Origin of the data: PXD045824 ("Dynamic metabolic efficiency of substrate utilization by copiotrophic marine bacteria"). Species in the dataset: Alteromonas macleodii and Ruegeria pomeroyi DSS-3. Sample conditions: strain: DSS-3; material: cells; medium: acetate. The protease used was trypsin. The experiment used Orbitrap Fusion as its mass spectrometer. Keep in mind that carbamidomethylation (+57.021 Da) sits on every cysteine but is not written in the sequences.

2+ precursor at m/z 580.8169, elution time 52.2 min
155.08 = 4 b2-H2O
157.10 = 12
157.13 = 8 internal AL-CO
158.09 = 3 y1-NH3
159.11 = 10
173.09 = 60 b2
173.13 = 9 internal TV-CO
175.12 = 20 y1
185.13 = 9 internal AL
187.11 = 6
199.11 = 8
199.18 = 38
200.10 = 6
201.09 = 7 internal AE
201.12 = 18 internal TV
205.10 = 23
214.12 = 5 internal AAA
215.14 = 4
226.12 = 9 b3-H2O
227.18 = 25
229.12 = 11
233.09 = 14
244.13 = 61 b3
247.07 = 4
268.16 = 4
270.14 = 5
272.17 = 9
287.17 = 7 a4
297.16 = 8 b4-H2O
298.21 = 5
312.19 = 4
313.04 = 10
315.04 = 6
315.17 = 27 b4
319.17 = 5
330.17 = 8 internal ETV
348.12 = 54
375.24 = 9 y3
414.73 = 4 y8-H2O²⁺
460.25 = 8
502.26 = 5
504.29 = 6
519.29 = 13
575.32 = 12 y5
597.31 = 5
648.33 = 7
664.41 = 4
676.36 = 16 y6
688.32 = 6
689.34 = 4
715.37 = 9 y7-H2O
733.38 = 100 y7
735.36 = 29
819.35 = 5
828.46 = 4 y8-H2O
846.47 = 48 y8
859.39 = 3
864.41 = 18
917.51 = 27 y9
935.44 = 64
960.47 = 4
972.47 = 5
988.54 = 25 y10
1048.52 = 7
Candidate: TAAALGTAETVR (firm)
Modifications: none
Chemical formula: C48H85N15O18
Error: -0.4 ppm
Explained intensity: 53%
Bond coverage: 8 of 11
Taxon: Ruegeria pomeroyi
Another precursor seems to contribute: LLAESETVSGR (2+), giving b2 at 227.18, b3 at 298.21, y3 at 319.17, y5 at 519.29, y6 at 648.33, y7 at 735.36, y8 at 864.41, y9 at 935.44, y10 at 1048.52